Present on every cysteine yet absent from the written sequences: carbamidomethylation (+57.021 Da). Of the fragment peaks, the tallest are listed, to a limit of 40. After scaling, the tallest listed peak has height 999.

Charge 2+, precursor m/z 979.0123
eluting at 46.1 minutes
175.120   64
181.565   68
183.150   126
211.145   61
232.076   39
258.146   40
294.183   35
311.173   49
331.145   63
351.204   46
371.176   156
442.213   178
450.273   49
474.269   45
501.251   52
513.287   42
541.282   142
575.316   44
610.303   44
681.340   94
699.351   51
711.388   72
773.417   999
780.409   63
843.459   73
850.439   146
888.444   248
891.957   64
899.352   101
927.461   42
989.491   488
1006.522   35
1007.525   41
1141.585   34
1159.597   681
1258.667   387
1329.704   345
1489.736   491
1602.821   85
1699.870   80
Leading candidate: VGTPICAVK(ac)TDPTTK(ac)ER (confidence 90%)
Mods: acetylation on K9 and acetylation on K15
Calculated mass: 1955.9986 Da
Precursor mass error: +5.8 ppm
Share of listed intensity explained: 91%
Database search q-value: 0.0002
Protein match: Eukaryotic translation initiation factor 5B (FUN12, P39730)
Residues: 893-909
Organism: Saccharomyces cerevisiae
Stretches of unproven order: V1-T3, P12-T13, K15-E16
Marked peaks: 175.120 y1, 183.150 int PI-CO, 211.145 int PI, 232.076 int CA, 258.146 b3, 331.145 int CAV, 371.176 int PIC, 442.213 int PICA, 450.273 b5-H2O, 474.269 y3, 501.251 int CAVK(ac), 541.282 int PICAV, 575.316 y4, 610.303 b6-H2O, 681.340 b7-H2O, 699.351 b7, 711.388 int PICAVK(ac), 773.417 y6, 780.409 b8-H2O, 850.439 y14^2, 888.444 y7, 891.957 b16^2, 989.491 y8, 1141.585 y9-H2O, 1159.597 y9, 1258.667 y10, 1329.704 y11, 1489.736 y12, 1602.821 y13, 1699.870 y14

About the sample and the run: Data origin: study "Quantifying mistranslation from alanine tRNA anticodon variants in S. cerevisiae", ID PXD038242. Organism(s): Saccharomyces cerevisiae. Conditions of this sample: material: cells; medium: medium lacking leucine and uracil. The protein sample was treated with trypsin for digestion. MS instrument: Orbitrap Eclipse | fragmentation: HCD.